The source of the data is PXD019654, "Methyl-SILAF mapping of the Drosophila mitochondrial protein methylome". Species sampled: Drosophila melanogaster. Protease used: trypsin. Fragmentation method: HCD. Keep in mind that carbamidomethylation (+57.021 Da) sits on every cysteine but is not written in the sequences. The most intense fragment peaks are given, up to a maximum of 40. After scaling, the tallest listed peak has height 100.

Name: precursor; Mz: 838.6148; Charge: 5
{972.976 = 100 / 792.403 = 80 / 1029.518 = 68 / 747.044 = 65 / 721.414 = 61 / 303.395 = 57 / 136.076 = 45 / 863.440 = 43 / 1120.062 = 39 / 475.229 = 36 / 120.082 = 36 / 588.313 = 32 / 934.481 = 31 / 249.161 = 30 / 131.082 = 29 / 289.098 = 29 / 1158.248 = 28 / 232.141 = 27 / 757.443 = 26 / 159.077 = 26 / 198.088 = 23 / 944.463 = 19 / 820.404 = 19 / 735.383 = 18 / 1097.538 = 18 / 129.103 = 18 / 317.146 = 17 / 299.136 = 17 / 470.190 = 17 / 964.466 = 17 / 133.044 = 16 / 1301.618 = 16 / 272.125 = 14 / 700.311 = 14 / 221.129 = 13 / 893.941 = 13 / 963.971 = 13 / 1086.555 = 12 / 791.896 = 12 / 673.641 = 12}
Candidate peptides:
1. ASGTCQLTFDNVRVPEENILGTFGHGYKYAAGFLNEGR (0.90)
Monoisotopic mass: 4188.0123 Da | Intensity explained: 68% | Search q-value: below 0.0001 | Measured neutral mass: 4188.038 Da | Residues the ladder does not order: A1-S2, G3-T4, C5-I19, H25-K28, N35-E36, G37-R38
Fragment assignments: 120.082 imm(F), 131.082 a2, 133.044 imm(C(cam)), 136.076 imm(Y), 159.077 b2, 198.088 b3-18, 232.141 y2, 289.098 int. CQ, 299.136 b4-18, 317.146 b4, 470.190 int. PEEN, 475.229 y4, 588.313 y5, 700.311 b7-18, 735.383 y6, 791.896 y14^2, 792.403 y7, 820.404 y15^2, 863.440 y8, 893.941 y16^2, 934.481 y9, 944.463 y17^2, 963.971 y18-18^2, 964.466 y18-17^2, 972.976 y18^2, 1029.518 y19^2, 1097.538 y10